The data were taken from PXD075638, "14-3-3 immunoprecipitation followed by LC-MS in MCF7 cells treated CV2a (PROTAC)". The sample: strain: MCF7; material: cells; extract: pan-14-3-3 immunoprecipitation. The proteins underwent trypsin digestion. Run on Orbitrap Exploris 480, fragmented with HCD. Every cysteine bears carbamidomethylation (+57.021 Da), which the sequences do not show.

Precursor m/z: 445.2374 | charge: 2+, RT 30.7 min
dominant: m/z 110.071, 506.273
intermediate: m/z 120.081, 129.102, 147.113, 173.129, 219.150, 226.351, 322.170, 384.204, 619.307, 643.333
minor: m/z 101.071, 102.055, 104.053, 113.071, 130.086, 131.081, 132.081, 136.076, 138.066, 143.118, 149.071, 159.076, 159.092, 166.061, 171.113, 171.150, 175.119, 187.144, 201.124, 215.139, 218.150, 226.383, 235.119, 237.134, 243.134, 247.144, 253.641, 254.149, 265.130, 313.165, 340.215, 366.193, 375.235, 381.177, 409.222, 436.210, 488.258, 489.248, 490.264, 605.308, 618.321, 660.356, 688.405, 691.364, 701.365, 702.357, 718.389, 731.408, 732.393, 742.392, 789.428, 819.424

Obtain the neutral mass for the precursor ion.
888.460 Da, which is the difference m/z − 1.00728 multiplied by 2.

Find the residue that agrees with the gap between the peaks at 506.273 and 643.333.
That is a gap of 137.060, so it matches histidine (H) (residue mass 137.059).

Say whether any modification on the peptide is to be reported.
No, none.

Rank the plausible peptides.
FVHPSFR, fairly confident, 95%

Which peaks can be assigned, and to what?
y1 175.119, y3 409.222, y4 506.273, y4++ 253.641, y5 643.333, y5++ 322.170, b2 247.144, b3 384.204, y4-H2O 488.258, y4-NH3 489.248, y5-H2O++ 313.165, b3-H2O 366.193, a2 219.150, internal HP 235.119, internal VH 237.134, immonium H 110.071, immonium F 120.081

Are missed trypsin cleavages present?
Count: 0.

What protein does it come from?
Protein TANC2 (TANC2, Q9HCD6), residues 762 to 768.